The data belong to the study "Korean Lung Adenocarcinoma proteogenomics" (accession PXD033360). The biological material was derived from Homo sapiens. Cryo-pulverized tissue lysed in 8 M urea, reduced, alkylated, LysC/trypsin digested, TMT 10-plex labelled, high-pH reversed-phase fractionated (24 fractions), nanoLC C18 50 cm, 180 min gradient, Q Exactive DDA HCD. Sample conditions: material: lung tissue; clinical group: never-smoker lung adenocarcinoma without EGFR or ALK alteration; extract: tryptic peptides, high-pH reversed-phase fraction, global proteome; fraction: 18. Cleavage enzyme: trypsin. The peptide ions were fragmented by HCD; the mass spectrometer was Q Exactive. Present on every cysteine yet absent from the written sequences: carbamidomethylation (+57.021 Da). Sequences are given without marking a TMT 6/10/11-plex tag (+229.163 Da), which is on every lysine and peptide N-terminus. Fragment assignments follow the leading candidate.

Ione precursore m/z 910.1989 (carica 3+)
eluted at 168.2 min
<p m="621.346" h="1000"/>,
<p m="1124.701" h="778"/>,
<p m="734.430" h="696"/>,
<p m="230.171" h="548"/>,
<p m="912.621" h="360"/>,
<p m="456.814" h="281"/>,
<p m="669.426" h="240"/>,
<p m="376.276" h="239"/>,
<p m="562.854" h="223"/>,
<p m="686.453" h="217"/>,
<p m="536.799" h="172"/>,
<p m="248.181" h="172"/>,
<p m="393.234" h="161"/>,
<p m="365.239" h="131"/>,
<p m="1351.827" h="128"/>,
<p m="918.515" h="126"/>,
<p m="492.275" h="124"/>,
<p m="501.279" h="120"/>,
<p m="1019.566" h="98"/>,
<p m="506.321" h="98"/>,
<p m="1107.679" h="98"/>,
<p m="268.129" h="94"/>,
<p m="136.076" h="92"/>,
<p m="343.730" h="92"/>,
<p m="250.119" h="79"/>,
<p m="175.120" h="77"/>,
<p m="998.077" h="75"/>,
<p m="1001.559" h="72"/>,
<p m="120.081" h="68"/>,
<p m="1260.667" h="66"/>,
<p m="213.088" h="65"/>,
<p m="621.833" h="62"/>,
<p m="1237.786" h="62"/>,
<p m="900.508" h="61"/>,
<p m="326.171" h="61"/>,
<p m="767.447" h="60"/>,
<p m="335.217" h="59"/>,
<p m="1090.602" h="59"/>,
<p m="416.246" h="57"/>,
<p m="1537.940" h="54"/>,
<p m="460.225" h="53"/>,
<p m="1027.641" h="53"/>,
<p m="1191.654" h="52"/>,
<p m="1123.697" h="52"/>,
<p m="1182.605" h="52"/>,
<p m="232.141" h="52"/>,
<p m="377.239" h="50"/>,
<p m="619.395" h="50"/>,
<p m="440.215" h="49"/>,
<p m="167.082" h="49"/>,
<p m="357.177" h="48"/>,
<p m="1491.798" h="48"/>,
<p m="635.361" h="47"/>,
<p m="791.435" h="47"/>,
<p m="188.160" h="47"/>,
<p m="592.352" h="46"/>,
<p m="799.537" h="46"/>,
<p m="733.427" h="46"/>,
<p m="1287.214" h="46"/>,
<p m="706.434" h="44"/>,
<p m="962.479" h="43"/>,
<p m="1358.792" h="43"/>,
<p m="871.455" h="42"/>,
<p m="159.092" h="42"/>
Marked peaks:
376.276	y1
686.453	y4
343.730	y4²⁺
799.537	y5
912.621	y6
456.814	y6²⁺
1027.641	y7
1124.701	y8
562.854	y8²⁺
1237.786	y9
619.395	y9²⁺
1351.827	y10
1537.940	y12
998.077	y17²⁺
393.234	b1
506.321	b2
621.346	b3
734.430	b4
918.515	b6
1019.566	b7
1090.602	b8
1191.654	b9
1491.798	b12
669.426	y4-NH3
335.217	y4-NH3²⁺
1107.679	y8-NH3
900.508	b6-H2O
1001.559	b7-H2O
1260.667	b10-H2O
365.239	a1
706.434	a4
213.088	internal PD
326.171	internal DLP
357.177	internal PSTA
440.215	internal NIPD
136.076	immonium Y
230.171	tag ion
Putative peptide: YLDLPSTATSVNIPDLLPGRK
Reliability: 90%
Elemental formula: C118[13C]8H208N28[15N]2O36; Precursor mass error: +6.3 ppm; Matched intensity: 78%; Bonds covered: 16 of 20; Precursor neutral mass: 2727.575 Da; Termini: one end was not made by the enzyme; Residues whose order the peaks leave open: P5-S6, S10-V11, P18-R20